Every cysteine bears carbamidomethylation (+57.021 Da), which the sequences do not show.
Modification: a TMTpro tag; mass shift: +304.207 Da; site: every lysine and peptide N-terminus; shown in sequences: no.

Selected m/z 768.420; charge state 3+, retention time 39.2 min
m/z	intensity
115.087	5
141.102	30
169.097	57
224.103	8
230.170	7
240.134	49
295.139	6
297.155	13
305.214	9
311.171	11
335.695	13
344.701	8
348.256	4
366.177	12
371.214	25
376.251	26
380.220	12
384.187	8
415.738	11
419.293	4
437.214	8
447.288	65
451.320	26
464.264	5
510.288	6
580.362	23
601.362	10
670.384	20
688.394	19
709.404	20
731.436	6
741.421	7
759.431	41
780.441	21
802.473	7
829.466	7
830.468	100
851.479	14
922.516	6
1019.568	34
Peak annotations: 141.102 is internal-AP-CO, 169.097 is internal-AP, 240.134 is internal-AAP, 297.155 is internal-PAAG, 305.214 is intact tag, 311.171 is internal-AAPA, 348.256 is a1, 376.251 is b1, 384.187 is internal-PGSAA, 419.293 is a2, 447.288 is b2, 451.320 is y1, 510.288 is y7++, 580.362 is y2, 601.362 is b4, 670.384 is b5-H2O, 688.394 is b5, 709.404 is y3, 731.436 is a6, 741.421 is b6-H2O, 759.431 is b6, 780.441 is y4, 802.473 is a7, 830.468 is b7, 851.479 is y5, 922.516 is y6, 1019.568 is y7
First choice: AAPGSAAPAAGSAPAAAEEK (prob. 0.99)
PTMs: only the fixed ones | Elemental formula: C87[13C]14H165N23[15N]4O33 | Organism: Homo sapiens | Observed mass: 2302.238 Da | Cleavage: one end was not made by the enzyme

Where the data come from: The sample analysed here came from Homo sapiens. Sample conditions: strain: PC3; fraction: 5. Proteins were cut into peptides with trypsin. Peptides were fragmented with HCD and the spectra were recorded on Q Exactive.